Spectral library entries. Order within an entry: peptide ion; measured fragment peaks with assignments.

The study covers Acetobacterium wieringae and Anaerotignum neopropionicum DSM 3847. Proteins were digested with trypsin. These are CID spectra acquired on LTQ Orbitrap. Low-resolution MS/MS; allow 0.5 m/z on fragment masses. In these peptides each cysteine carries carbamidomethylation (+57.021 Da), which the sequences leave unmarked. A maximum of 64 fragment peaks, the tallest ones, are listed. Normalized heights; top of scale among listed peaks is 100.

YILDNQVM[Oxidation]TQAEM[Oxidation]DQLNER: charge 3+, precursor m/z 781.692
227.04 4
340.31 7
375.24 6
418.24 6 y3
439.29 3
504.35 5
531.52 5
552.23 8 y9-H2O²⁺
553.19 4
561.44 3 y9²⁺
570.26 5
603.02 4
612.10 30 b10²⁺
615.36 3
633.43 19
634.25 3
647.33 3 b11²⁺
650.24 4
658.69 4
659.50 5 y5
667.03 4
675.76 7 y11²⁺
683.35 4
716.39 5
717.47 4
725.08 46
740.39 5
746.44 14
747.49 6
749.46 9 y12²⁺
760.51 7
763.69 5
764.37 3
769.98 7
772.05 5
772.67 13
798.29 4
829.51 4 b7-NH3
846.22 5
847.49 17
848.44 7
907.03 4 b15²⁺
921.61 8 y7
954.72 3
963.41 11 b16²⁺
968.17 3
977.63 5 y16²⁺
993.46 6 b8
1010.61 23
1011.47 9
1025.05 3
1033.80 7
1050.28 4
1076.51 3
1085.06 5 b18²⁺
1121.40 6 y9
1125.58 5
1204.65 3
1222.59 100 b10
1223.59 43 b10 M+1
1333.54 6
1350.96 4
1351.71 14
1352.57 10
Reliability: secure, 99%

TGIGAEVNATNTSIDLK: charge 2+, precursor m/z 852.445
375.34 19 y3
382.15 6 b5-H2O
400.24 9 b5
490.32 17
511.41 18 b6-H2O
529.26 10 b6
565.51 7
575.52 12 y5
600.41 7 a7
610.19 36 b7-H2O
628.30 29 b7
629.48 18
658.29 7 y6-H2O
676.47 19 y6
683.02 6
707.77 9
716.66 7
722.30 11
724.57 15
729.36 8
730.48 8
738.04 6
742.25 7 b8
773.25 24 y15²⁺ or y7-NH3
788.82 6
790.50 20 y7
795.66 26
802.30 6
813.38 12 b9
821.81 8
833.51 7
834.61 59
835.38 10
842.40 13
843.43 92 precursor-H2O²⁺
878.31 7
891.45 61 y8
901.23 6
914.82 7
962.61 31 y9
973.19 9
1027.92 8
1058.51 14 y10-H2O
1059.64 8
1073.48 8
1074.52 8
1075.56 10
1076.50 100 y10
1082.32 7
1111.73 7
1129.74 8 b12
1175.53 62 y11
1213.53 18
1286.27 11
1304.59 45 y12
1311.44 17
1312.70 6 b14-NH3
1328.87 7
1329.68 13 b14
1346.63 9
1375.32 7
1432.55 20 y14
1444.54 34 b15
1557.86 12 b16
Reliability: secure, 99%

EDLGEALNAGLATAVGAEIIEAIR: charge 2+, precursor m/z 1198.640
488.30 11 y4
551.14 5
601.69 9
710.15 12 b7-H2O
714.49 17 y6
825.36 6
843.67 20 y7
895.59 20
913.35 12 b9
914.39 12
915.54 5
952.32 13 b10-H2O
953.46 5
971.58 100 y9
972.60 15 y9 M+1
1047.49 7
1065.20 10
1066.46 16 b11-NH3
1070.60 45 y10
1071.74 7 y10 M+1
1083.41 18 b11
1118.19 5
1118.90 5
1136.43 12 b12-H2O
1137.48 11
1141.69 41 y11
1142.89 10 y11 M+1
1144.94 28
1153.81 6
1154.46 20 b12
1180.70 8
1181.40 6
1182.01 5
1219.75 7
1238.21 11
1242.74 47 y12
1243.68 21 y12 M+1
1255.44 8 b13
1291.38 5
1295.86 7 y13-H2O
1308.60 8 b14-H2O
1313.78 60 y13
1314.68 13 y13 M+1
1326.53 12 b14
1407.84 16 b15-H2O
1408.67 17 b15-NH3
1409.82 8
1425.48 38 b15
1426.87 22 y14
1464.62 9 b16-H2O
1482.72 5 b16
1483.78 45 y15
1484.85 8 y15 M+1
1535.55 7 b17-H2O
1536.60 6
1554.78 18 y16
1668.72 19 y17
1669.85 10 y17 M+1
1682.37 6
1683.49 5
1782.04 6 y18
1795.94 6 b19
1890.96 5 b20-H2O
1908.86 12 b20
Reliability: secure, 99%

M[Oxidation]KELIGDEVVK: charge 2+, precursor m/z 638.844
187.19 7
212.09 6
276.17 18 b2
323.31 9
324.26 6
338.23 11
341.11 12
345.29 5 y3
387.18 9 b3-H2O
389.23 16
405.27 22 b3
454.17 6
456.38 5 y4-H2O
474.21 25 y4
475.03 6 y4 M+1
493.73 6
500.23 10 b4-H2O
502.46 8
518.33 45 b4
519.36 7 b4 M+1
522.24 8
531.21 12
564.08 12
565.54 8
567.39 8
589.38 5 y5
603.35 7 a5
607.00 100
613.44 11
617.32 7
618.53 6
621.29 10
622.23 5
627.10 5
628.76 24
629.42 17
630.13 27 precursor-H2O²⁺
631.31 31 b5
646.26 15 y6
739.23 10
740.20 8
759.37 61 y7
760.46 6 y7 M+1
803.36 23 b7
804.41 6 b7 M+1
845.35 11
868.28 6
871.80 6
872.42 75 y8
873.53 19 y8 M+1
932.39 11 b8
938.37 9
939.24 6
967.07 5
983.45 10 y9-H2O
1001.49 75 y9
1002.55 8 y9 M+1
1031.34 18 b9
1060.52 26
1061.51 22
1062.44 6
1066.41 5
1130.57 27 b10
1131.54 5 b10 M+1
Reliability: secure, 99%